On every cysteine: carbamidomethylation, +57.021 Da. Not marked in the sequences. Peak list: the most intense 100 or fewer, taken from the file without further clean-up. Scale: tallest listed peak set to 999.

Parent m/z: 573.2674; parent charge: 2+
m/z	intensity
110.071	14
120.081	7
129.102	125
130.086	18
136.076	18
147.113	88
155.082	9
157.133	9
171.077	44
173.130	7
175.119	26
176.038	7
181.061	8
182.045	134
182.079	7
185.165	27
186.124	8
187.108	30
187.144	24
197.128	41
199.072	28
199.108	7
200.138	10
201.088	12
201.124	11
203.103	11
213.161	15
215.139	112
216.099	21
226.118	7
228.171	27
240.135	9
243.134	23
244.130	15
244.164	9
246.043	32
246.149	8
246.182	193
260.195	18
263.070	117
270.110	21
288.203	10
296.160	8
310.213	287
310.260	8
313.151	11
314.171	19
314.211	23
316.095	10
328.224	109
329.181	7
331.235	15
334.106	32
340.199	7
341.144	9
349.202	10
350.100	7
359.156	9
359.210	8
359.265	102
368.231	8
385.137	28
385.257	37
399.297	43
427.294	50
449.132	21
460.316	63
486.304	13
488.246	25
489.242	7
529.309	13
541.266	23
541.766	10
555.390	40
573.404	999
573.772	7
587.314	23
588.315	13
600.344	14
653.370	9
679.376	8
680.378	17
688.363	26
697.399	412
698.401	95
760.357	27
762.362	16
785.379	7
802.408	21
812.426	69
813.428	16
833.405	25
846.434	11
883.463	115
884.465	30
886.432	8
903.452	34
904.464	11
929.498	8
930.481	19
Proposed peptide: DM[+15.9949]ADPNTPIR (99%)
PTMs: oxidation on M2; Monoisotopic mass: 1144.5183 Da; Precursor mass error: +1.7 ppm; Explained intensity: 26%; Bond coverage: 8 of 9; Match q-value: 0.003; Precursor neutral mass: 1144.520 Da; Residues the ladder does not order: D1-M2
Annotated peaks: {"175.119": "y1", "288.203": "y2", "385.257": "y3", "486.304": "y4", "600.344": "y5", "697.399": "y6", "349.202": "y6^2", "812.426": "y7", "883.463": "y8", "263.070": "b2", "334.106": "b3", "449.132": "b4", "368.231": "y3-NH3", "680.378": "y6-NH3", "340.199": "y6-H2O^2", "199.072": "b2-CH4SO", "270.110": "b3-CH4SO", "316.095": "b3-H2O", "385.137": "b4-CH4SO", "541.266": "p-CH4SO^2", "313.151": "internal PNT", "541.766": "p-CH4SO^2 13C", "698.401": "y6 13C", "813.428": "y7 13C", "884.465": "y8 13C"}

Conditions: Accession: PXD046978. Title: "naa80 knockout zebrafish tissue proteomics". The sample originates from Danio rerio. The sample: material: gut; genotype: wild type. Protease: trypsin. Acquisition: HCD on Orbitrap Exploris 480.